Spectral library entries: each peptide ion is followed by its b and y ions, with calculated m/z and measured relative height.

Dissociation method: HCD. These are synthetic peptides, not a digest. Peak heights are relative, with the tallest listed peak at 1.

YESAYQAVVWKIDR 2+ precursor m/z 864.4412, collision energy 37
986.578,1.00 [y8]
175.119,0.99 [y1]
293.113,0.67 [b2]
1114.637,0.66 [y9]
915.541,0.63 [y7]
816.473,0.63 [y6]
717.404,0.53 [y5]
1277.700,0.52 [y10]
1435.769,0.41 [y12]
380.145,0.32 [b3]
531.325,0.29 [y4]
403.230,0.18 [y3]
1348.737,0.17 [y11]
290.146,0.15 [y2]
451.182,0.06 [b4]

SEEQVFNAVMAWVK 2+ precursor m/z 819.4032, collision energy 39
217.082,1.00 [b2]
346.124,0.40 [b3]
432.261,0.35 [y3]
246.181,0.35 [y2]
503.298,0.34 [y4]
634.338,0.34 [y5]
147.113,0.28 [y1]
474.183,0.20 [b4]
1065.555,0.20 [y9]
733.407,0.14 [y6]
918.487,0.14 [y8]
804.444,0.10 [y7]
573.251,0.09 [b5]
1164.623,0.06 [y10]

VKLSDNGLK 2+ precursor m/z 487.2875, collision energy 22
746.404,1.00 [y7]
437.753,0.40 [y8 2+]
228.171,0.38 [b2]
633.320,0.26 [y6]
431.261,0.12 [y4]
341.255,0.08 [b3]
543.314,0.07 [b5]
546.288,0.07 [y5]
147.113,0.06 [y1]
827.462,0.02 [b8]
317.218,0.02 [y3]
874.499,0.02 [y8]
428.287,0.02 [b4]

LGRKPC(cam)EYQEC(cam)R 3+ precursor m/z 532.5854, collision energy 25
631.303,1.00 [b10 2+]
335.150,0.75 [y2]
502.753,0.70 [b8 2+]
421.221,0.55 [b7 2+]
592.251,0.54 [y4]
755.314,0.53 [y5]
566.782,0.32 [b9 2+]
464.192,0.32 [y3]
741.832,0.30 [y11 2+]
356.700,0.27 [b6 2+]
571.224,0.26 [y8 2+]
884.357,0.21 [y6]
455.309,0.15 [b4]
378.161,0.13 [y5 2+]
711.319,0.13 [b11 2+]
175.119,0.13 [y1]
841.435,0.10 [b7]
635.271,0.09 [y9 2+]
713.322,0.06 [y10 2+]
327.214,0.05 [b3]
1044.387,0.05 [y7]

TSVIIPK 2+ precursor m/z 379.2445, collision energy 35
244.166,1.00 [y2]
147.113,0.14 [y1]
189.087,0.14 [b2]
357.250,0.13 [y3]
470.334,0.07 [y4]
569.402,0.06 [y5]
656.434,0.04 [y6]
288.155,0.04 [b3]
401.239,0.01 [b4]

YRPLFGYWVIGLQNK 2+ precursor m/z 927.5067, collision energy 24
559.320,1.00 [y5]
1295.693,0.82 [b10]
320.172,0.66 [b2]
261.156,0.65 [y2]
672.404,0.55 [y6]
1182.609,0.53 [b9]
1465.799,0.46 [b12]
389.214,0.44 [y3]
1534.842,0.36 [y13]
147.113,0.35 [y1]
1083.541,0.30 [b8]
677.377,0.17 [b5]
854.454,0.17 [b14 2+]
771.472,0.16 [y7]
1593.858,0.16 [b13]
676.861,0.16 [b11 2+]
897.462,0.15 [b7]
502.298,0.14 [y4]
797.432,0.13 [b13 2+]
957.552,0.12 [y8]
767.924,0.10 [y13 2+]
542.274,0.07 [b8 2+]

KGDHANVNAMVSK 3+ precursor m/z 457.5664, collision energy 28
649.334,1.00 [y6]
234.145,0.91 [y2]
454.223,0.80 [b9 2+]
312.148,0.77 [b6 2+]
535.291,0.74 [y5]
621.798,0.56 [y12 2+]
438.210,0.56 [b4]
464.254,0.48 [y4]
623.290,0.44 [b6]
333.213,0.44 [y3]
147.113,0.44 [y1]
361.683,0.33 [b7 2+]
748.402,0.30 [y7]
219.608,0.26 [b4 2+]
418.704,0.26 [b8 2+]
862.445,0.25 [y8]
255.127,0.19 [b5 2+]
509.247,0.17 [b5]
722.358,0.15 [b7]
519.743,0.14 [b10 2+]
186.124,0.14 [b2]
907.438,0.13 [b9]
535.774,0.13 [y10 2+]
612.793,0.10 [b12 2+]
1038.479,0.08 [b10]
933.482,0.07 [y9]
374.705,0.06 [y7 2+]

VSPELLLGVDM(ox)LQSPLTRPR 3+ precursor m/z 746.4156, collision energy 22
743.396,1.00 [y13 2+]
1026.070,0.70 [y18 2+]
799.938,0.70 [y14 2+]
856.480,0.45 [y15 2+]
913.022,0.36 [y16 2+]
187.108,0.17 [b2]
714.885,0.13 [y12 2+]
752.455,0.12 [b7]
977.543,0.12 [y17 2+]
665.351,0.12 [y11 2+]
1069.586,0.11 [y19 2+]
639.371,0.11 [b6]
526.287,0.06 [b5]
809.477,0.03 [b8]
413.203,0.03 [b4]
607.837,0.03 [y10 2+]

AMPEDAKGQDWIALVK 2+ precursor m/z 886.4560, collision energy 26
785.417,1.00 [y14 2+]
1029.573,0.12 [y9]
707.327,0.09 [b13 2+]
430.302,0.06 [y4]
246.181,0.05 [y2]
615.244,0.05 [b6]
147.113,0.05 [y1]
1157.668,0.05 [y10]
729.466,0.04 [y6]
359.265,0.04 [y3]
850.937,0.04 [y15 2+]
1228.705,0.03 [y11]
203.085,0.03 [b2]
1569.827,0.03 [y14]
1043.446,0.02 [b10]
763.869,0.02 [b14 2+]
671.808,0.02 [b12 2+]
1526.731,0.01 [b14]
672.370,0.01 [y12 2+]
1343.732,0.01 [y12]
614.856,0.01 [y11 2+]